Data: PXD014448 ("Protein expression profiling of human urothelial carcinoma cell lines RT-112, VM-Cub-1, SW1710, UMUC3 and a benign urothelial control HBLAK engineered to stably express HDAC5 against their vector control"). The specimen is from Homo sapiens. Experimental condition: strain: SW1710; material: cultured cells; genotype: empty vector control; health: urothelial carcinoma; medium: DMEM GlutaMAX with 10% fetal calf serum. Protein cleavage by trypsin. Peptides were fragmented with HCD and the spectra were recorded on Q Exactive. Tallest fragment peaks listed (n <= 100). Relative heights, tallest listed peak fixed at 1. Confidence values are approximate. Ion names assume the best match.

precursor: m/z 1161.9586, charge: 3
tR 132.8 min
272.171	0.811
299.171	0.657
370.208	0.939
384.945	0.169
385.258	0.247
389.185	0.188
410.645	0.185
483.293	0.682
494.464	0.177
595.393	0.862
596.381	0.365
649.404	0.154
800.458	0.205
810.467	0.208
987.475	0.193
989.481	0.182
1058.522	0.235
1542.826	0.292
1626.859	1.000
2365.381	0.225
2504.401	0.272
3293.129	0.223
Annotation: 272.171 -> y2 +PR, 385.258 -> y3 +L, 595.393 -> y5 +PI, 1626.859 -> y14, 299.171 -> b2 +(+57.02)-LQ, 370.208 -> b3 +A, 483.293 -> b4 +L, 596.381 -> b5 +I
Top candidate: (+57.02)-LQALIYPVLQALDFNTPSYQQNVNTPILPR (0.40)
Measured neutral mass: 3482.854 Da